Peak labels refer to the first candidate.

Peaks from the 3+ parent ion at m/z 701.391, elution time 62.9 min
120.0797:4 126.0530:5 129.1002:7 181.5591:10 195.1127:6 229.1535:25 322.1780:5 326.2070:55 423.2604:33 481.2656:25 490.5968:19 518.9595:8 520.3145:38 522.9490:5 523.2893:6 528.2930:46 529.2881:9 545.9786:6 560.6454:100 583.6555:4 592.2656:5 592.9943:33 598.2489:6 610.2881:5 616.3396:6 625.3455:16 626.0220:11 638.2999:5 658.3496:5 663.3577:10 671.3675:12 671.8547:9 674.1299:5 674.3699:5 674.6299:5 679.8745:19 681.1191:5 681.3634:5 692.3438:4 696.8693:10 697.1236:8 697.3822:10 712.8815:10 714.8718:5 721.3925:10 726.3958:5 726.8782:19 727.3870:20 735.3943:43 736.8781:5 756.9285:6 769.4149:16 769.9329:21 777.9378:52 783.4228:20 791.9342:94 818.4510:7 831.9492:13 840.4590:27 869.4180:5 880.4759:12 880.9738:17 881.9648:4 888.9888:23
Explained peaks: 120.0797 is imm. F, 195.1127 is internal-PP, 229.1535 is y2, 326.2070 is y3, 423.2604 is y4, 520.3145 is y5, 658.3496 is b5, 671.3675 is b11++, 726.3958 is b12-H2O++, 726.8782 is b12-NH3++, 735.3943 is b12++, 783.4228 is b13-NH3++, 791.9342 is b13++, 831.9492 is b14-NH3++, 840.4590 is b14++, 880.4759 is b15-NH3++, 880.9738 is b15-NH3++ isotope, 888.9888 is b15++
Best hit: [Gln->pyro-Glu]-QRFSRRPYLPGQLPPPPL (confidence 0.90)
Mods: cyclisation to pyroglutamate on the N-terminus; Intensity explained: 43%; Cleavages seen: 7 of 17; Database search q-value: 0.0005; Species: Homo sapiens; Measured neutral mass: 2101.151 Da

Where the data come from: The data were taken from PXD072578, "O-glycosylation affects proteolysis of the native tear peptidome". The biological source of the sample is Homo sapiens. Endogenous (native) tear fluid peptides were profiled to characterise circulating O-glycopeptides and how O-glycan proximity affects proteolytic cleavage. Tear fluid from two individual donors and one pooled sample was analysed label-free without enzymatic digestion. Sample conditions: material: tear fluid; extract: endogenous peptides (10 kDa filtrate). Enzyme field: none; sample not digested. Instrument: Orbitrap Eclipse (fragmentation by HCD).